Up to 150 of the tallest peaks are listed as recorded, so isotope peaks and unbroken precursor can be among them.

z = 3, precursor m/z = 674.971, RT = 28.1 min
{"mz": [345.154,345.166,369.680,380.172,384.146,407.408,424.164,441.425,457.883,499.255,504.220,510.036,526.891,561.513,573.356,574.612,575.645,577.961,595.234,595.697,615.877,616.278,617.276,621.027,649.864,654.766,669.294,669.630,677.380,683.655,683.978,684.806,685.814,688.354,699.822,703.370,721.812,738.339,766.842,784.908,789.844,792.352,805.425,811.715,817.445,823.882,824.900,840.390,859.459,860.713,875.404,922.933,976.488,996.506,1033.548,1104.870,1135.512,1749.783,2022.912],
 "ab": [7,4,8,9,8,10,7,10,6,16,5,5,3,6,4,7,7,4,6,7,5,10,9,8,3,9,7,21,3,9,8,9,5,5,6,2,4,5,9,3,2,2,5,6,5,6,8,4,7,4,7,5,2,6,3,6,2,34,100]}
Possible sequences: {"C[Carbamidomethyl]LAFYHPDDESDLRER": 0.90}
Modifications: carbamidomethylation on C1
Calculated monoisotopic mass: 2021.8901 Da
Cleavages seen: 5 of 15
Source protein: 5-dehydro-2-deoxygluconokinase IolC (iolC, A0A0H3C6B4)
Position in protein: 468-483
Taxon: Caulobacter vibrioides
Neutral mass: 2021.891 Da
Peak annotations:
* 345.154 = b3+
* 573.356 = y4+
* 616.278 = y10++
* 669.294 = precursor-NH3+++
* 684.806 = y11++
* 792.352 = b6+
* 875.404 = y14++
* 922.933 = y15-H2O++
* 1749.783 = y14+

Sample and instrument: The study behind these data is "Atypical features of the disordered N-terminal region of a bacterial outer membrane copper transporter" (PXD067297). Sample species: Caulobacter vibrioides NA1000. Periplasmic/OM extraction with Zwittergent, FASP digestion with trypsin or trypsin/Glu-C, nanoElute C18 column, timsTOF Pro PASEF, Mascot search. The sample: strain: NA1000; medium: PYE. Digestion protease: trypsin. MS instrument: timsTOF Pro.